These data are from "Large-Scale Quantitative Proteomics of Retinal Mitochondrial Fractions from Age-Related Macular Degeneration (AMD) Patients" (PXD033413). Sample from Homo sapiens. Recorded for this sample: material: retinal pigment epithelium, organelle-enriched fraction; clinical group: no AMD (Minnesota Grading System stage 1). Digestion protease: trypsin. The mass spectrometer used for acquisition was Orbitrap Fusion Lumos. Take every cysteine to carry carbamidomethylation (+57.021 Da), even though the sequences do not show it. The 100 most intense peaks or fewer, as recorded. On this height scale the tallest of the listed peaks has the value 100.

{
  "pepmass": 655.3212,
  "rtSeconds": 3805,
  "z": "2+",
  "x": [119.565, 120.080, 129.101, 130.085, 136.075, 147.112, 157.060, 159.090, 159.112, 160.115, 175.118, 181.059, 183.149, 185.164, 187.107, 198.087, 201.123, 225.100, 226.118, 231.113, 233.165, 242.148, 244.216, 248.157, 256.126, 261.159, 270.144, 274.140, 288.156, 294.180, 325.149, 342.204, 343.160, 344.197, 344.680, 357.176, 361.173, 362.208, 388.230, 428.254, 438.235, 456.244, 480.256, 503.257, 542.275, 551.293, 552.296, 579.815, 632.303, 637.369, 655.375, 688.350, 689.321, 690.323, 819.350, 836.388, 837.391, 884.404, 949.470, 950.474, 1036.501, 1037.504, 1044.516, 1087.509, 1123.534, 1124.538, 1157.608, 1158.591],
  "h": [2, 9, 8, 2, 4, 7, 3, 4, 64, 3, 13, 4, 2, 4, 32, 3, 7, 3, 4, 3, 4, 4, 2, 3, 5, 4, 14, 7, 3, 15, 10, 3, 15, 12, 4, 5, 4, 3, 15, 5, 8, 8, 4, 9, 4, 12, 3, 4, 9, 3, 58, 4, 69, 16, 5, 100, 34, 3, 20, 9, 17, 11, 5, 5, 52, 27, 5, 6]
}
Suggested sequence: SVSSLFGEDNVR, probability 99%
Molecular formula: C55H88N16O21
Precursor error: -2.4 ppm
Bonds covered: 9 of 11
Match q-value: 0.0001
Protein's organism: Homo sapiens
Termini: one end was not made by the enzyme
Ions assigned:
y7	836.388
y6	689.321
a2	159.112
y10	1123.534
y7 isotope	837.391
b2	187.107
y10 isotope	1124.538
y8	949.470
y9	1036.501
y6 isotope	690.323
y3	388.230
b4-H2O	343.160
int(SSL-H2O)	270.144
y1	175.118
y9 isotope	1037.504
y4	503.257
immonium F	120.080
y8 isotope	950.474
y5	632.303
b5-H2O	456.244
b3	274.140
int(SL)	201.123
b3-H2O	256.126
b4	361.173
int(LF)	261.159
int(LF-CO)	233.165
int(SSL)	288.156
a2 isotope	160.115